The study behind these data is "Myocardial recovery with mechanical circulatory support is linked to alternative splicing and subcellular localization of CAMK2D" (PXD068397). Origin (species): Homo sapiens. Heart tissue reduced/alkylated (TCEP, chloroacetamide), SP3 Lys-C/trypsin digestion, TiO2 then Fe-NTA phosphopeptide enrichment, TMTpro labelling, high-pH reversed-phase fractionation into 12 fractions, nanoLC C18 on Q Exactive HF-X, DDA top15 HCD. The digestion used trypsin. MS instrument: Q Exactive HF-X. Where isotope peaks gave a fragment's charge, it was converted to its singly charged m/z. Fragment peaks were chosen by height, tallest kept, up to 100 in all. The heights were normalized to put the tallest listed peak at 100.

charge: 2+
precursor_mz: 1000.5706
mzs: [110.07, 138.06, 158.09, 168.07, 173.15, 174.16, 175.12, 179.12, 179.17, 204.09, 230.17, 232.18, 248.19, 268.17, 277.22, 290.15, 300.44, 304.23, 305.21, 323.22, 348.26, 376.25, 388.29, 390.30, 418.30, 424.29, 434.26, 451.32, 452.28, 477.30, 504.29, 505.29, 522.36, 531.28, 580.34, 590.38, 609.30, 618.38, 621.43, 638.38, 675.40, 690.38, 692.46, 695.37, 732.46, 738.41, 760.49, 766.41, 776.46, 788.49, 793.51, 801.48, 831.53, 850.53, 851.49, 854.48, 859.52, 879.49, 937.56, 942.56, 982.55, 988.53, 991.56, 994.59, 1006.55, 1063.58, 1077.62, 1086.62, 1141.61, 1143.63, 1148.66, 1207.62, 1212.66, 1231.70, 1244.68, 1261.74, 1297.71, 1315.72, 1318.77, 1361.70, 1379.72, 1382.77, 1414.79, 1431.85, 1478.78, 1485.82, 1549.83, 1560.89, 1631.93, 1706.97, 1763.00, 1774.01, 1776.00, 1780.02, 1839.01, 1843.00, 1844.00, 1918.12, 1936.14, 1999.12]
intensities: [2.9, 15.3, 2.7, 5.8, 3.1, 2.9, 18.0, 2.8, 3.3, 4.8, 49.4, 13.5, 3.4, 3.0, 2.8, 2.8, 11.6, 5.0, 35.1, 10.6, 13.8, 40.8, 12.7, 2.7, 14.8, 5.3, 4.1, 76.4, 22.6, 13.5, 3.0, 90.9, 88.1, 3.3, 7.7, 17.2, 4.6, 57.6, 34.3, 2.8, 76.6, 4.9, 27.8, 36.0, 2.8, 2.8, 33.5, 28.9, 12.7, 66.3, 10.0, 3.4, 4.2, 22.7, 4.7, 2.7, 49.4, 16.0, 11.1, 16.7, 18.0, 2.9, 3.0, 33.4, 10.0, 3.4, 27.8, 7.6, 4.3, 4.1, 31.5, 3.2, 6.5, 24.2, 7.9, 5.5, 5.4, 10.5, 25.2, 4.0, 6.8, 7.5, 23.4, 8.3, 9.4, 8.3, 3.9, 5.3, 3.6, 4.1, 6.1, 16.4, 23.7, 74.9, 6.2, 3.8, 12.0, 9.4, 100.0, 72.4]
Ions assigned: 451.32: y1 | 522.36: y2 | 621.43: y3 | 692.46: y4 | 793.51: y5 | 850.53: y6 | 937.56: y7 | 994.59: y8 | 1141.61: y9 | 1212.66: y10 | 1382.77: y12 | 376.25: b1 | 505.29: b2 | 618.38: b3 | 675.40: b4 | 788.49: b5 | 859.52: b6 | 1006.55: b7 | 1063.58: b8 | 1207.62: b10 | 1379.72: b12 | 1478.78: b13 | 1549.83: b14 | 1077.62: y9-CH4SO | 1148.66: y10-CH4SO | 1261.74: y11-CH4SO | 1318.77: y12-CH4SO | 1431.85: y13-CH4SO | 1560.89: y14-CH4SO | 942.56: b7-CH4SO | 1086.62: b9-CH4SO | 1143.63: b10-CH4SO | 1244.68: b11-CH4SO | 1315.72: b12-CH4SO | 1361.70: b12-H2O | 1414.79: b13-CH4SO | 1485.82: b14-CH4SO | 348.26: a1 | 477.30: a2 | 590.38: a3 | 760.49: a5 | 831.53: a6 | 991.56: p-H2O²⁺ | 305.21: intact tag
Candidate sequences:
#1 [TMTpro]-AEIGIAM[Oxidation]GSGTAVAK[TMTpro] 0.99
Mods: a TMTpro tag on the N-terminus, oxidation on M7 and a TMTpro tag on K15
Molecular formula: C74[13C]14H152N18[15N]4O27S
Bond coverage: 14 of 14
Order not fixed by the main ion series: none